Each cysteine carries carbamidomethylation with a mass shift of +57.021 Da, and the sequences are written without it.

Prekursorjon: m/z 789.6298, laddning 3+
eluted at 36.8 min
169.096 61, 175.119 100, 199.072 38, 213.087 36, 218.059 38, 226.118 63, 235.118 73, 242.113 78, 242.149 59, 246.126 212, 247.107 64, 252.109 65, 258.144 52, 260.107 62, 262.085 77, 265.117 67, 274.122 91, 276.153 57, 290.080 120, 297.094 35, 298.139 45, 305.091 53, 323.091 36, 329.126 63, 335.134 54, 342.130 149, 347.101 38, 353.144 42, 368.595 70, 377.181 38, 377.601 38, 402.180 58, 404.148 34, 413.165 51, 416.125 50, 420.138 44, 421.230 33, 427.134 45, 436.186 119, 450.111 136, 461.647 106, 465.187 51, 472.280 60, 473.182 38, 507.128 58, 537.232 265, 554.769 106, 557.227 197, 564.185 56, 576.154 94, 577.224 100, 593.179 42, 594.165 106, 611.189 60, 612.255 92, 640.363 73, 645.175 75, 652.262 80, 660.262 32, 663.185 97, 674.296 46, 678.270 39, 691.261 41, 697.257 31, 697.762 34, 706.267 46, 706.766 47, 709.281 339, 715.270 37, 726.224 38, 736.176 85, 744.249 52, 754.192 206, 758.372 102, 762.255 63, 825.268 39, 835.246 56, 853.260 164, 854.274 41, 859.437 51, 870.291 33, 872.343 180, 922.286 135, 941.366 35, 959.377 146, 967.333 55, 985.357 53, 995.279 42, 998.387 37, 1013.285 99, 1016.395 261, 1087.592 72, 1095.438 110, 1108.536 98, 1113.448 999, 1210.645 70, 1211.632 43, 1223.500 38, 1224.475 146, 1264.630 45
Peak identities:
| m/z | ion |
|---|---|
| 276.153 | y2 |
| 436.186 | y3 |
| 537.232 | y4 |
| 652.262 | y5 |
| 709.281 | y6 |
| 872.343 | y7 |
| 959.377 | y8 |
| 1016.395 | y9 |
| 1113.448 | y10 |
| 557.227 | y10^2 |
| 290.080 | b2 |
| 450.111 | b3 |
| 507.128 | b4 |
| 594.165 | b5 |
| 754.192 | b6 |
| 853.260 | b7 |
| 1013.285 | b8 |
| 258.144 | y2-H2O |
| 691.261 | y6-H2O |
| 941.366 | y8-H2O |
| 998.387 | y9-H2O |
| 1095.438 | y10-H2O |
| 1223.500 | y11-H2O |
| 1224.475 | y11-NH3 |
| 612.255 | y11-H2O^2 |
| 576.154 | b5-H2O |
| 736.176 | b6-H2O |
| 835.246 | b7-H2O |
| 995.279 | b8-H2O |
| 262.085 | a2 |
| 825.268 | a7 |
| 218.059 | int. CG |
| 226.118 | int. QP |
| 242.113 | int. PGS |
| 242.149 | int. IQ |
| 246.126 | int. CI-CO |
| 260.107 | int. CV |
| 274.122 | int. CI |
| 305.091 | int. CGS |
| 347.101 | int. ECG |
| 402.180 | int. CIQ |
| 420.138 | int. CVC |
| 577.224 | int. PGSYGD |
Match: CECGSCVCIQPGSYGDTCEK (99%)
Explained intensity: 62%
Taxon: Homo sapiens

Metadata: Sample origin: Homo sapiens. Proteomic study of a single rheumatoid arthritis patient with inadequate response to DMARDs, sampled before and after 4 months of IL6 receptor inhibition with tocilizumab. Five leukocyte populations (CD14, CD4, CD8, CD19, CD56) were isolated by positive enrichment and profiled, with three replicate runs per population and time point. Digestion: trypsin. Peptides were fragmented with HCD.